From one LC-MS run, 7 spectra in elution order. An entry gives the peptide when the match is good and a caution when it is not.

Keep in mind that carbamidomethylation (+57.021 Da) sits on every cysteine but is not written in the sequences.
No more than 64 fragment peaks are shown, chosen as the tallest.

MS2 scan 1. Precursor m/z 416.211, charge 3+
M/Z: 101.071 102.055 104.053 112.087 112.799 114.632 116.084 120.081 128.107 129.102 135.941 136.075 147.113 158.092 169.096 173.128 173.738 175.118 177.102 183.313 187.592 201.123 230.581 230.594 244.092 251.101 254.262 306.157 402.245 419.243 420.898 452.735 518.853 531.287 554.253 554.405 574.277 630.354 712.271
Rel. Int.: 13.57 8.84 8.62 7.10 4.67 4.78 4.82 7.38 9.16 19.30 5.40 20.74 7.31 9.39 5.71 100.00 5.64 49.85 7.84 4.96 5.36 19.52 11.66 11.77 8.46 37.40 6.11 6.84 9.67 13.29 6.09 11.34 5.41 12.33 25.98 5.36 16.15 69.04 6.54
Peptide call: VNEAREELMR, probability 0.90
Mods: none | Cleavages seen: 5 of 9 | Order taken from the database: N2-E3, A4-E7
Peak annotations:
- imm. E, 102.055
- imm. M, 104.053
- imm. R-NH3, 112.087
- y1-NH3, 158.092
- y1, 175.118
- y2, 306.157
- y3, 419.243
- y7^2, 452.735
- y9^2, 574.277

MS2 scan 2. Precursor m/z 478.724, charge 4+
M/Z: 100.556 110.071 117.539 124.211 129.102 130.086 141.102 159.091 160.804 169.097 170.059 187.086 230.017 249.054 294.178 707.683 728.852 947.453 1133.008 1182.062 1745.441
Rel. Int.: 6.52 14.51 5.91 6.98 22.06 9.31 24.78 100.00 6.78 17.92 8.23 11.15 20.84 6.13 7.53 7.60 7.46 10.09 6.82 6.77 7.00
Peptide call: no confident match

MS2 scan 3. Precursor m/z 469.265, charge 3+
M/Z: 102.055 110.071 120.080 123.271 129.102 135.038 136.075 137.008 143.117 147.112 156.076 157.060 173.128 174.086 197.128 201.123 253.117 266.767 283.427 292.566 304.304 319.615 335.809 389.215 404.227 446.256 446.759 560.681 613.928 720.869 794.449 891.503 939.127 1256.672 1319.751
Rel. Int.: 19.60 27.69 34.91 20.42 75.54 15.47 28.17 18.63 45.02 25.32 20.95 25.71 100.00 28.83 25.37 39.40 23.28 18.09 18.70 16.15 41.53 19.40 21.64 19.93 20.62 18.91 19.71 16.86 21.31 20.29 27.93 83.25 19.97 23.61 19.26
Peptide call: NSITVPYKVWAK, probability 0.85
Mods: none | Cleavages seen: 4 of 11 | Species: Homo sapiens | Order taken from the database: N1-V5, Y7-V9, W10-A11
Peak annotations:
- y1-H2O, 129.102
- imm. Y, 136.075
- y1, 147.112
- a2, 174.086
- y2-NH3, 201.123
- y6-NH3^2, 389.215
- y3, 404.227
- y7^2, 446.256
- y7^2 13C, 446.759
- y6, 794.449
- y7, 891.503

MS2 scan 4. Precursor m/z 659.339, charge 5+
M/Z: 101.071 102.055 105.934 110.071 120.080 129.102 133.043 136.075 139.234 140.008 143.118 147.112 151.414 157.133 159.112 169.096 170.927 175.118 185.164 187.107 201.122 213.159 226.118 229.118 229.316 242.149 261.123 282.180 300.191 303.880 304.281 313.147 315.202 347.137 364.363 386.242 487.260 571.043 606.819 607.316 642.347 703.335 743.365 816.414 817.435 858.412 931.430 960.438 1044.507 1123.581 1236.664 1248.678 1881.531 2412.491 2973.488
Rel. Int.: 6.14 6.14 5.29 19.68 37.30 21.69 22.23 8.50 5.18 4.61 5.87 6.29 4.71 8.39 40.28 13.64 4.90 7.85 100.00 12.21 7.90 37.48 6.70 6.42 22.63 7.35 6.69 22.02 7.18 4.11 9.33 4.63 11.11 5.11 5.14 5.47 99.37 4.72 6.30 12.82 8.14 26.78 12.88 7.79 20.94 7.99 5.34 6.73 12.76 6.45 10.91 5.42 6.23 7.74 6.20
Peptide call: unknown

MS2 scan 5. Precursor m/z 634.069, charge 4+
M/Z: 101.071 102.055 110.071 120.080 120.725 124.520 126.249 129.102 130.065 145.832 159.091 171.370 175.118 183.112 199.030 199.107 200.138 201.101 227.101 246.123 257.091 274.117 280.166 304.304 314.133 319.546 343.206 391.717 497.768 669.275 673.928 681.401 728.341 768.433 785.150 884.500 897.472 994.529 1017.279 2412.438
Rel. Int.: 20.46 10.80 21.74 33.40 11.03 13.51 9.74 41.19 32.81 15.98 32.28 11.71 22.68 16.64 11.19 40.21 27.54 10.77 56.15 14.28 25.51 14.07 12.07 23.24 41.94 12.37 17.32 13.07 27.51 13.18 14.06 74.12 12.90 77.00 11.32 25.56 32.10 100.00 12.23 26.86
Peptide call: not identified

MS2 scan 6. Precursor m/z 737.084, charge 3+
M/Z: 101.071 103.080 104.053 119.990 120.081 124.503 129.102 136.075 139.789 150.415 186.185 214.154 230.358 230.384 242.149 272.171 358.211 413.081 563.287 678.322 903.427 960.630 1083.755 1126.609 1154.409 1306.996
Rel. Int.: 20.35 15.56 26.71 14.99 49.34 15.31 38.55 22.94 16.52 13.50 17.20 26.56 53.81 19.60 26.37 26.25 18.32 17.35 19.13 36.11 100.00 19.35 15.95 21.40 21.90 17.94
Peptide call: QLIVLGNKVDLLPQDAPGYR, probability 0.60
Peak annotations:
- a1, 101.071
- imm. Y, 136.075
- a2, 214.154
- b2, 242.149
- y5, 563.287
- y6, 678.322
- y8, 903.427

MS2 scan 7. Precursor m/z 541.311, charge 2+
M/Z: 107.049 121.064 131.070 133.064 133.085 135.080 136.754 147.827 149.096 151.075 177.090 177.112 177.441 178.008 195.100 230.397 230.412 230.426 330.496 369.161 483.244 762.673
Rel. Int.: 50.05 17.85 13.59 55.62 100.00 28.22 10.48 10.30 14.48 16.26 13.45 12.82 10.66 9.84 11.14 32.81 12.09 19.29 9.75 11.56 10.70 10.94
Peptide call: unknown

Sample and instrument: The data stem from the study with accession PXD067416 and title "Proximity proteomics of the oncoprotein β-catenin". Taxonomy: Homo sapiens. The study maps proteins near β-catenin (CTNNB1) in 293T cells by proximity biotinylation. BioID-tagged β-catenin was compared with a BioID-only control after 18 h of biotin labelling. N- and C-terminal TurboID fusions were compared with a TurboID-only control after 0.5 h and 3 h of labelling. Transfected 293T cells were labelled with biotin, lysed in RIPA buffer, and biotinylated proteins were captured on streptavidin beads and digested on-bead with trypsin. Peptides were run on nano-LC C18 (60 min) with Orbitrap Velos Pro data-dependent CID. Recorded for this sample: strain: HEK293T; material: cells, streptavidin pull-down of biotinylated proteins; treatment: biotin; dose: 500 µM biotin; time: 0.5 h biotin labelling; medium: DMEM with 10% fetal bovine serum. The digesting enzyme was trypsin. Spectra were acquired by HCD fragmentation; the instrument was LTQ Orbitrap Velos.